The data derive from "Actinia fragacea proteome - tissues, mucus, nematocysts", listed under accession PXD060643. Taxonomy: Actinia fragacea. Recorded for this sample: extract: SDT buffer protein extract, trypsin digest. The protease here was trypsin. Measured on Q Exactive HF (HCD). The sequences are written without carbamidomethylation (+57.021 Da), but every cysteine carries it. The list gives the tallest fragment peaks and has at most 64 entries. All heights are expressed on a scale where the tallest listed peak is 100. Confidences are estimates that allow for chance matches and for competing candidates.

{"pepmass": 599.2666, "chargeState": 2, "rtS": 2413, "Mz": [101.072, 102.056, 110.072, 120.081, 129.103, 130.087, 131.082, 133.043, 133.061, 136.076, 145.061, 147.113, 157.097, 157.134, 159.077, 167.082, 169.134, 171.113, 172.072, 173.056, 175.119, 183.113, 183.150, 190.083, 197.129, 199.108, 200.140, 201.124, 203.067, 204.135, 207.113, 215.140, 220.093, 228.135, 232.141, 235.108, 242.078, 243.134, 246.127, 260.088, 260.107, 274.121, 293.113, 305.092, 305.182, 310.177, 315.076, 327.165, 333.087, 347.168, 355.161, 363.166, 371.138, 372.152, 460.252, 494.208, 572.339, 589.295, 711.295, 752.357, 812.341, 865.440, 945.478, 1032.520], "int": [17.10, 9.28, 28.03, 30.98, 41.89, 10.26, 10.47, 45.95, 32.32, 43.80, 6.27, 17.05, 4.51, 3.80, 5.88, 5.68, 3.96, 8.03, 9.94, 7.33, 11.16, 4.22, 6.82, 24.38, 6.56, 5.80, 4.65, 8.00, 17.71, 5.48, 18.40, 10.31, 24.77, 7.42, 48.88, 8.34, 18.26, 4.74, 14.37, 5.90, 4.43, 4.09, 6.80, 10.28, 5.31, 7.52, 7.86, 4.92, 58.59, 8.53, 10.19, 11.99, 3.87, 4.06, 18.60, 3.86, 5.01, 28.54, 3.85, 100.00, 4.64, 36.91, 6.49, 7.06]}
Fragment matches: 175.119 [y1 +R]; 232.141 [y2 +G]; 347.168 [y3 +D]; 460.252 [y4 +L]; 589.295 [y5 +E]; 752.357 [y6 +Y]; 865.440 [y7 +I]; 173.056 [b2 +DG]; 333.087 [b3 +C]; 315.076 [b3-H2O]; 145.061 [a2]; 305.092 [a3]; 215.140 [int EL-CO]; 243.134 [int EL]; 246.127 [int CI-CO]; 274.121 [int CI]; 293.113 [int YE]; 494.208 [int GCIY]; 102.056 [immonium E]; 133.043 [immonium C(cam)]; 136.076 [immonium Y]
Plausible peptides:
* DGCIYELDGR (almost certain)
Modified residues: only the fixed ones; Error: +4.6 ppm; Matched intensity: 51%; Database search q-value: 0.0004; Protein match: Ubiquitin carboxyl-terminal hydrolase (LOC116287341, A0A6P8H347); Residues the ladder does not order: D1-G2